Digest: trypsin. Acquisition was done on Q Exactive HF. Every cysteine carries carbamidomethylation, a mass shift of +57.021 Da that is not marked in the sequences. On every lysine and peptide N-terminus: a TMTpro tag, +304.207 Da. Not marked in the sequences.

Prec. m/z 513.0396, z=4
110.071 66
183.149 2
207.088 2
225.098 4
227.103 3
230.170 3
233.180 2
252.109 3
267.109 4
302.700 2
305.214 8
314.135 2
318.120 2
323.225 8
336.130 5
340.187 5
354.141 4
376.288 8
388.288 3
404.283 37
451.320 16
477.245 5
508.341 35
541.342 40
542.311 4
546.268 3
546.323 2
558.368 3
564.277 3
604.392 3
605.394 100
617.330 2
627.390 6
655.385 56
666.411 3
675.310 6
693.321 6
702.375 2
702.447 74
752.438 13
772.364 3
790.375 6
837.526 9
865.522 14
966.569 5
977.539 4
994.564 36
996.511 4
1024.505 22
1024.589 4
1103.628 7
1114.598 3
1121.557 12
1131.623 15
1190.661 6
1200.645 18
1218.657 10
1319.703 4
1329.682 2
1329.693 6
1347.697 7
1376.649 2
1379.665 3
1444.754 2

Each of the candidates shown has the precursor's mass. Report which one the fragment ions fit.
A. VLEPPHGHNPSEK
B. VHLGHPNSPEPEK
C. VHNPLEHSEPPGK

C, which is VHNPLEHSEPPGK. The b and y ion matches total 3 for A, 3 for B and 14 for C.

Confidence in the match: very high
Identified fragments: [(110.071, "H immonium"), (207.088, "internal HS-H2O"), (225.098, "internal HS"), (227.103, "internal EP"), (252.109, "internal HN"), (267.109, "internal EH"), (305.214, "intact tag"), (314.135, "internal SEP"), (336.130, "internal EHS-H2O"), (340.187, "internal PLE"), (354.141, "internal EHS"), (376.288, "a1"), (404.283, "b1"), (451.320, "y1"), (477.245, "internal PLEH"), (508.341, "y2"), (541.342, "b2"), (564.277, "internal PLEHS"), (605.394, "y3"), (627.390, "a3"), (655.385, "b3"), (693.321, "internal PLEHSE"), (702.447, "y4"), (752.438, "b4"), (837.526, "a5"), (865.522, "b5"), (966.569, "a6"), (977.539, "b6-NH3"), (994.564, "b6"), (1103.628, "a7"), (1114.598, "b7-NH3"), (1131.623, "b7"), (1190.661, "a8"), (1200.645, "b8-H2O"), (1218.657, "b8"), (1319.703, "a9"), (1329.682, "b9-H2O"), (1347.697, "b9"), (1444.754, "b10")]